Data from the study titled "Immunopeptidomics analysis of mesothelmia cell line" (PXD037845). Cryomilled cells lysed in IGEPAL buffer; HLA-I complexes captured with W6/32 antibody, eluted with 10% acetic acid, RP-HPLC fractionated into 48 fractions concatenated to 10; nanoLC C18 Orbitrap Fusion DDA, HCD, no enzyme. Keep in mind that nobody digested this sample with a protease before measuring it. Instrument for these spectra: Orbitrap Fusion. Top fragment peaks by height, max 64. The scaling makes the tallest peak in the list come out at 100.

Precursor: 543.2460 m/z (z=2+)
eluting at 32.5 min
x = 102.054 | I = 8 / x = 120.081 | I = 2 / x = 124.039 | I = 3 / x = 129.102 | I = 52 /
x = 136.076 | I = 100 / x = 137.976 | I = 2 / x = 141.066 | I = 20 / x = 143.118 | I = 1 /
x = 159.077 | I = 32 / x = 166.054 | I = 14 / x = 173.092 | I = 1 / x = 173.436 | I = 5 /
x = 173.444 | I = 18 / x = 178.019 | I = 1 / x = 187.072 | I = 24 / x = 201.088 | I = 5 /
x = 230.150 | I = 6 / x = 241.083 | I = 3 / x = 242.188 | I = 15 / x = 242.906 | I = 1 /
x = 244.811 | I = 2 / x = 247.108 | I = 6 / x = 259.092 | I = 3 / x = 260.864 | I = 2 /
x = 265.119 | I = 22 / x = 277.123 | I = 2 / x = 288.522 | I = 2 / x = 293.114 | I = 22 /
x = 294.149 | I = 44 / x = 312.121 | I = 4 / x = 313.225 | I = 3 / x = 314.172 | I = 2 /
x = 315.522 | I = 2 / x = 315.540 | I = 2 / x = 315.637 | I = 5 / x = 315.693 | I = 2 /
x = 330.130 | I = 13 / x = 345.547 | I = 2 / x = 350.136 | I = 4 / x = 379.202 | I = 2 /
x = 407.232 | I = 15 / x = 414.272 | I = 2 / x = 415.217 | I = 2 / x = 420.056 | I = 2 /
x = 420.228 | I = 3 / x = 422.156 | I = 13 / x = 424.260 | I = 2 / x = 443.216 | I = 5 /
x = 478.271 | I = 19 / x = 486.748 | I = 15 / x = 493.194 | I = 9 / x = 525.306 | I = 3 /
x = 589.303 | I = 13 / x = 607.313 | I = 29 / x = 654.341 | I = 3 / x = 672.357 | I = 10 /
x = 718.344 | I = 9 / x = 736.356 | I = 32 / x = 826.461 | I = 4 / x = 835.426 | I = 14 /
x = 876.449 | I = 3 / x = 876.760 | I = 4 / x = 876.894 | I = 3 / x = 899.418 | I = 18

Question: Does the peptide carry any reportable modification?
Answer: Yes. The peptide carries the following: oxidation on M9.

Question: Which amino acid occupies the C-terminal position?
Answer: Methionine (M)

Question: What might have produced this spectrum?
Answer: GEYEEALKM[Oxidation] - very high

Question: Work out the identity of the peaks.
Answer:
mz,ion
136.076,imm. Y
294.149,y2
159.077,a2
736.356,y6
607.313,y5
187.072,b2
265.119,internal-EY-CO
293.114,internal-EY
478.271,y4
899.418,y7
242.188,internal-LK
407.232,y3
835.426,y7-CH4SO
166.054,y1
330.130,internal-EEA
422.156,internal-EYE
589.303,y5-H2O
672.357,y6-CH4SO
493.194,internal-YEEA
718.344,y6-H2O
102.054,imm. E
230.150,y2-CH4SO
443.216,internal-EEAL
201.088,internal-EA
312.121,internal-EEA-H2O
350.136,b3
259.092,internal-EE
313.225,internal-ALK
241.083,internal-EE-H2O
414.272,y4-CH4SO
314.172,internal-EAL
277.123,y2-NH3
173.092,internal-EA-CO